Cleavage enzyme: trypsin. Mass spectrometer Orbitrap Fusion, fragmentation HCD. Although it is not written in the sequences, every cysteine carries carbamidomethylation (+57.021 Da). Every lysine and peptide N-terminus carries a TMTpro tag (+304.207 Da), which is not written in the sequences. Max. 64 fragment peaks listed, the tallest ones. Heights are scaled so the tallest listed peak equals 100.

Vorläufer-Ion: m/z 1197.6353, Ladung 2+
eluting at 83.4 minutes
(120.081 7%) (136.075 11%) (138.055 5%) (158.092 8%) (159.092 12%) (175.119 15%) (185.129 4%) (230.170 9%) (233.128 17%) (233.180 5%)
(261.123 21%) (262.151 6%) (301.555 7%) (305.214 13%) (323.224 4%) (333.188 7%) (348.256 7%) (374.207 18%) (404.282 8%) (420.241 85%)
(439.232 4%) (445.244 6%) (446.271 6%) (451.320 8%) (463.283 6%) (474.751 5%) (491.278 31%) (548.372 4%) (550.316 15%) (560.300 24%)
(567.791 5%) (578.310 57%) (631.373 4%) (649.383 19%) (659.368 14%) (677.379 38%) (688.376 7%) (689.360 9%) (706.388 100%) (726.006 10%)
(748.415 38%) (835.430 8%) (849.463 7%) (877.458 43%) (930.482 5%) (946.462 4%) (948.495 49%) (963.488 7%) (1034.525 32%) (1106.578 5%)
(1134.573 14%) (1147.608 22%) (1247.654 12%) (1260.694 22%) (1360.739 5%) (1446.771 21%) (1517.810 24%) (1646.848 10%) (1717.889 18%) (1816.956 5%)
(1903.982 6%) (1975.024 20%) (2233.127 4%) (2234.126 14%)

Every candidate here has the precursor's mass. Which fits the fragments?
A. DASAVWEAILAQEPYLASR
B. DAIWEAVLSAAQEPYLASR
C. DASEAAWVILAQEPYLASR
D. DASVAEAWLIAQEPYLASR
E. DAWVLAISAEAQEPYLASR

D.

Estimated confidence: very high, 99%
Ions assigned: 136.075 [Imm-Y], 158.092 [y(1)-NH3], 159.092 [Imm-W], 175.119 [y(1)], 185.129 [int IA], 233.128 [int PY-CO], 261.123 [int PY], 262.151 [y(2)], 305.214 [tag ion], 333.188 [y(3)], 374.207 [int PYL], 420.241 [b(1)], 445.244 [int PYLA], 446.271 [y(4)], 463.283 [a(2)], 491.278 [b(2)], 550.316 [a(3)], 560.300 [b(3)-H2O], 578.310 [b(3)], 649.383 [a(4)], 659.368 [b(4)-H2O], 677.379 [b(4)], 688.376 [y(6)-H2O], 689.360 [y(6)-NH3], 706.388 [y(6)], 748.415 [b(5)], 835.430 [y(7)], 849.463 [a(6)], 877.458 [b(6)], 930.482 [b(7)-H2O], 946.462 [y(8)-NH3], 948.495 [b(7)], 963.488 [y(8)], 1034.525 [y(9)], 1106.578 [a(8)], 1134.573 [b(8)], 1147.608 [y(10)], 1247.654 [b(9)], 1260.694 [y(11)], 1360.739 [b(10)], 1446.771 [y(12)], 1517.810 [y(13)], 1646.848 [y(14)], 1717.889 [y(15)], 1816.956 [y(16)], 1903.982 [y(17)], 1975.024 [y(18)]